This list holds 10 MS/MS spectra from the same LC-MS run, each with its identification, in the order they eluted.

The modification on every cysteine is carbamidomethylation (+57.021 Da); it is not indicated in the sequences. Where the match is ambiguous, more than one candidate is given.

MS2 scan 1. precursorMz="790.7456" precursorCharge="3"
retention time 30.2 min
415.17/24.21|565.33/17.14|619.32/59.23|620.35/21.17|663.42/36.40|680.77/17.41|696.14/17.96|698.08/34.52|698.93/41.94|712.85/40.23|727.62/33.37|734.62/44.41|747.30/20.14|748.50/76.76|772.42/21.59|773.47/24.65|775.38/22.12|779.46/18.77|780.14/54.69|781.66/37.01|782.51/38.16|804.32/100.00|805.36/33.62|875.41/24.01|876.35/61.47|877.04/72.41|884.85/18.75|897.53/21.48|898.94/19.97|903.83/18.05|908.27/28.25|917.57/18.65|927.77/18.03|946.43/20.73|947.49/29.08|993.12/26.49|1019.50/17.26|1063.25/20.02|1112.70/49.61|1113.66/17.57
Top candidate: LDEEVNKGDILVVAAGQPEM[Oxidation]VK
Estimated confidence: very likely
Assignments: 619.32 [y5], 747.30 [y6], 804.32 [y7], 875.41 [y8], 946.43 [y9], 415.17 [b7^2], 663.42 [b12^2], 712.85 [b13^2], 748.50 [b14^2], 876.35 [b17^2], 1063.25 [b20^2], 1112.70 [b21^2], 620.35 [y5 M+1], 805.36 [y7 M+1]

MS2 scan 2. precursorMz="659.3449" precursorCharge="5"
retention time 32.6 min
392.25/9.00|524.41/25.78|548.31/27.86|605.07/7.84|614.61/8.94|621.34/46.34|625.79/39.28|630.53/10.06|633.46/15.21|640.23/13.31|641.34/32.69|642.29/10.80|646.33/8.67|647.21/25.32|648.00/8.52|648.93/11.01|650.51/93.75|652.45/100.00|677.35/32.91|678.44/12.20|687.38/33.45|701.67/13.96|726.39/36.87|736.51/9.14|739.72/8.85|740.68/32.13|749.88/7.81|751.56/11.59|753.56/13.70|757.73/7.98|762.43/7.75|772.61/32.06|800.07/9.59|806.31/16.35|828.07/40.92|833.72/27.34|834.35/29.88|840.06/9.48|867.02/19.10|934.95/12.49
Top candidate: IRHYPANACLLPICSLHGAAVTTVEGVGSTK
Estimated confidence: very likely
Assignments: 392.25 [y4], 548.31 [y6], 677.35 [y7], 739.72 [b20^3], 772.61 [b21^3], 806.31 [b22^3], 934.95 [b26^3 or y19-H2O^2], 678.44 [y7 M+1]

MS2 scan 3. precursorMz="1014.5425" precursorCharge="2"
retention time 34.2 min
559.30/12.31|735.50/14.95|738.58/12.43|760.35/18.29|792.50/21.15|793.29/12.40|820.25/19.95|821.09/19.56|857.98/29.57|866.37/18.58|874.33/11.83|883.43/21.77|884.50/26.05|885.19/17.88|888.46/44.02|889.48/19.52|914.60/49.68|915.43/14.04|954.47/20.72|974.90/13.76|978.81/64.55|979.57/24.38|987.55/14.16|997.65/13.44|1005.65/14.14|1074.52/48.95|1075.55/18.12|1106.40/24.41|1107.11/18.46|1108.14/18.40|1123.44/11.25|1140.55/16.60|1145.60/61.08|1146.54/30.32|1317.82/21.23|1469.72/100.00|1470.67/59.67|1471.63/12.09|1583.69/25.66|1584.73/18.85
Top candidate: TVLMNPNIASVQTNEVGIK
Estimated confidence: near certain
Assignments: 760.35 [y7], 888.46 [y8], 987.55 [y9], 1074.52 [y10], 1145.60 [y11], 1469.72 [y14], 735.50 [y14^2], 1583.69 [y15], 792.50 [y15^2], 857.98 [y16^2], 914.60 [y17^2], 559.30 [b5], 883.43 [b8], 954.47 [b9], 1140.55 [b11], 866.37 [b8-NH3], 1123.44 [b11-NH3], 1005.65 [precursor-H2O^2], 889.48 [y8 M+1], 1075.55 [y10 M+1], 1146.54 [y11 M+1], 1470.67 [y14 M+1], 1584.73 [y15 M+1]

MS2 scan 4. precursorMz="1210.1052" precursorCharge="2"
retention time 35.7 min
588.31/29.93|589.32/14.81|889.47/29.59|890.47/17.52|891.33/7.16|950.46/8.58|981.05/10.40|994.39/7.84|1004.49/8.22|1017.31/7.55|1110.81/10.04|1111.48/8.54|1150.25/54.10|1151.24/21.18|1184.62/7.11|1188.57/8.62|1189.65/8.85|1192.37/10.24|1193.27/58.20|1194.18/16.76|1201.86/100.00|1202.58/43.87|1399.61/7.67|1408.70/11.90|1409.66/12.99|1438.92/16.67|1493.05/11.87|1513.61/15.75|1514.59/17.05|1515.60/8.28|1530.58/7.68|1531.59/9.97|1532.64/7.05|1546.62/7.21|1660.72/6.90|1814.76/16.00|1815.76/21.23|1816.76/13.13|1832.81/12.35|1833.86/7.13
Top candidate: QAFITAQNHGYALDSTLPTGWK
Estimated confidence: very likely
Assignments: 588.31 [y5], 889.47 [y8], 1004.49 [y9], 1188.57 [y11], 1408.70 [y13], 1110.81 [y20^2], 1530.58 [b14], 994.39 [b9-NH3], 1513.61 [b14-NH3], 1814.76 [b17-NH3], 589.32 [y5 M+1], 890.47 [y8 M+1], 1409.66 [y13 M+1], 1514.59 [b14-NH3 M+1], 1815.76 [b17-NH3 M+1]

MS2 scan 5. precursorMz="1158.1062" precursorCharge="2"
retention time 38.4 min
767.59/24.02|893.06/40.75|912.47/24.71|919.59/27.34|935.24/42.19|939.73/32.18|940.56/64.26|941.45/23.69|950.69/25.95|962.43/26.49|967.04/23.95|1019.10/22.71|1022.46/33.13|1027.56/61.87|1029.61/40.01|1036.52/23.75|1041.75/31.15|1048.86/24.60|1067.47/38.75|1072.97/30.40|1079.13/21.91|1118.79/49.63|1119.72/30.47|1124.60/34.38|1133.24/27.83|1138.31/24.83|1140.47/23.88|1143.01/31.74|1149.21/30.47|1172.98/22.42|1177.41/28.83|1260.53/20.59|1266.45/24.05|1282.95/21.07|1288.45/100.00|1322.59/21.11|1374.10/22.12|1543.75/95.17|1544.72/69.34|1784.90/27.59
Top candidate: CPSADLKPGEILVSVNIPYSR
Estimated confidence: very likely
Assignments: 935.24 [y8], 1260.53 [y11], 1543.75 [y14], 1784.90 [y16], 893.06 [y16^2], 950.69 [y17^2], 1029.61 [y19^2], 1027.56 [b19^2], 1140.47 [a11], 1149.21 [precursor-H2O^2], 1544.72 [y14 M+1]

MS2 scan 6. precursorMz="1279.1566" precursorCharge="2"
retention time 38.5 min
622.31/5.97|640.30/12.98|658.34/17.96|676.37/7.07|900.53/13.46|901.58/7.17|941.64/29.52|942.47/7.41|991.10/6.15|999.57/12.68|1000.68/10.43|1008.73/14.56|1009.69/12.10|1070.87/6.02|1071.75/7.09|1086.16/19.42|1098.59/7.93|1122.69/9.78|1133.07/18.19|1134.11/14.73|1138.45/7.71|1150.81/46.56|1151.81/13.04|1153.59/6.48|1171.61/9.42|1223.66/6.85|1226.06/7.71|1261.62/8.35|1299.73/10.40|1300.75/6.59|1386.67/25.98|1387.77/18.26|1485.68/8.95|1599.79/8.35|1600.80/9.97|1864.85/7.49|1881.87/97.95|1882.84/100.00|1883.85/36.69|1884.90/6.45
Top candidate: GTSTETVPNANVSGGSVVADLNGLAVK
Estimated confidence: very likely
Assignments: 900.53 [y9], 999.57 [y10], 1098.59 [y11], 622.31 [y13^2], 1299.73 [y14], 1386.67 [y15], 1485.68 [y16], 1599.79 [y17], 1881.87 [y20], 941.64 [y20^2], 991.10 [y21^2], 676.37 [b7], 1171.61 [b12], 1864.85 [y20-NH3], 658.34 [b7-H2O], 1153.59 [b12-H2O], 901.58 [y9 M+1], 1300.75 [y14 M+1], 1387.77 [y15 M+1], 1600.80 [y17 M+1], 1882.84 [y20 M+1]

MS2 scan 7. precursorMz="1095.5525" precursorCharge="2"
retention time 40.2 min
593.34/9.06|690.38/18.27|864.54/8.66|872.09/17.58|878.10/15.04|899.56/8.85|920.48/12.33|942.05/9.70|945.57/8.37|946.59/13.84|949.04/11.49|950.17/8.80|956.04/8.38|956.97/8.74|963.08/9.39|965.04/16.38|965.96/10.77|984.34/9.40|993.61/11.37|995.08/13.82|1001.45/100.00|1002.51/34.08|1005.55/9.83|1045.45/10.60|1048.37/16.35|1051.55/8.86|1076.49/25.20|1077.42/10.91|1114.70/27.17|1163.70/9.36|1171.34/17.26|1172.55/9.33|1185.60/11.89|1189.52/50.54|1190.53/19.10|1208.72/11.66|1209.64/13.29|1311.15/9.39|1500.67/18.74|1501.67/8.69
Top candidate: AIETYQEVAALPDVPADLM[Oxidation]K
Estimated confidence: very likely
Assignments: 593.34 [y5], 690.38 [y6], 1001.45 [y9], 1114.70 [y10], 1185.60 [y11], 1005.55 [b9], 1076.49 [b10], 1189.52 [b11], 1500.67 [b14], 1002.51 [y9 M+1], 1077.42 [b10 M+1], 1190.53 [b11 M+1], 1501.67 [b14 M+1]

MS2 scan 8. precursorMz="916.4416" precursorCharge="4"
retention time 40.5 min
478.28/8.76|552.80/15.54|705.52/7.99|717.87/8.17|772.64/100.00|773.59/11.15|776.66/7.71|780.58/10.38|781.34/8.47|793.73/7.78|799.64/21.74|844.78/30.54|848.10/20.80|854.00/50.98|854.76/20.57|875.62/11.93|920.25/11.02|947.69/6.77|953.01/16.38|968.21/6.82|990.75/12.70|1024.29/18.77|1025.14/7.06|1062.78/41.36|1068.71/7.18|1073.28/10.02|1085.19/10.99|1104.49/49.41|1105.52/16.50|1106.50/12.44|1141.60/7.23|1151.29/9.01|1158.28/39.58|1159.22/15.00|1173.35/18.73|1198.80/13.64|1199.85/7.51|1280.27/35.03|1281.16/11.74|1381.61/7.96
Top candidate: M[Oxidation]KGYSFGHPSSVAGEVVFNTGLGGYPEALTDPAYK
Estimated confidence: very likely
Assignments: 478.28 [y4], 1104.49 [y10], 552.80 [y10^2], 1381.61 [y13], 875.62 [b17^2], 1085.19 [b21^2], 1141.60 [b22^2], 780.58 [b23^3], 1198.80 [b24^2], 799.64 [b24^3], 1280.27 [b25^2], 854.00 [b25^3], 953.01 [b28^3], 990.75 [b29^3], 1024.29 [b30^3], 1062.78 [b31^3], 1105.52 [y10 M+1]

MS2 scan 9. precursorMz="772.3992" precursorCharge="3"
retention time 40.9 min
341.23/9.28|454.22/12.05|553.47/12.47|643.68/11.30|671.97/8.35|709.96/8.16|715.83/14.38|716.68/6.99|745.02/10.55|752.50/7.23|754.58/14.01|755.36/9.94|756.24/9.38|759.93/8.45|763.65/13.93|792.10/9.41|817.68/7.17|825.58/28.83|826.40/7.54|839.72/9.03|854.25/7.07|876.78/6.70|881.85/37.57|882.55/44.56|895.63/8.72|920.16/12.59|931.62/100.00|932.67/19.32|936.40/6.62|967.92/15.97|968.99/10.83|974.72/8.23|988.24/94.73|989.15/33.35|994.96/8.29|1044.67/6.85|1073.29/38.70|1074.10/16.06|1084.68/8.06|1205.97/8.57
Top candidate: VAGLLVLNYSDDYHHWLATK
Estimated confidence: very likely
Assignments: 643.68 [y10^2], 825.58 [y13^2], 881.85 [y14^2], 931.62 [y15^2], 988.24 [y16^2], 1044.67 [y17^2], 1073.29 [y18^2], 715.83 [y18^3], 341.23 [b4], 454.22 [b5], 553.47 [b6], 752.50 [a8]

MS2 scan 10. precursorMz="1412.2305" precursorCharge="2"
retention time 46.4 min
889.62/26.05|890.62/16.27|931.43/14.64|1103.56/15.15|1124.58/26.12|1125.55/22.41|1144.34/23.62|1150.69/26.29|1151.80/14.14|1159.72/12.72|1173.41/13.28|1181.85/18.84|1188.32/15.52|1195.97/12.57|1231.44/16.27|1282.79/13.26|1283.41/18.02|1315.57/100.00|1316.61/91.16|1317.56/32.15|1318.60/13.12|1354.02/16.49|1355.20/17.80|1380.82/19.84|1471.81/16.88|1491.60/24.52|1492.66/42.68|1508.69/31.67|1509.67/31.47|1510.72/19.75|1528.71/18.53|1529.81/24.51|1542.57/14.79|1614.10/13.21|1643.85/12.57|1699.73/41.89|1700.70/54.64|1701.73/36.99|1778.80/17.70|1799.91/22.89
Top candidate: GQILAM[Oxidation]ANPIVGNGGVPDTAALDDLGLSK
Estimated confidence: very likely
Assignments: 931.43 [y9], 1103.56 [y11], 1315.57 [y13], 1471.81 [y15], 1528.71 [y16], 1699.73 [y18], 1124.58 [b11], 1508.69 [b16], 1125.55 [b11 M+1], 1316.61 [y13 M+1], 1509.67 [b16 M+1], 1700.70 [y18 M+1]

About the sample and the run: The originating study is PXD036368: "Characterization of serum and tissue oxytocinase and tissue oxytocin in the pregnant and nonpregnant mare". organism=Equus caballus. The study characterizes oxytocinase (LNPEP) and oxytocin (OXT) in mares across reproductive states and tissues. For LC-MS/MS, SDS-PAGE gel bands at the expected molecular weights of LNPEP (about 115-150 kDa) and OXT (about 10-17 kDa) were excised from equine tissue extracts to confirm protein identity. Proteins were digested with trypsin. Spectrometer: Orbitrap Fusion. MS2 resolution: low (0.5 m/z tolerance).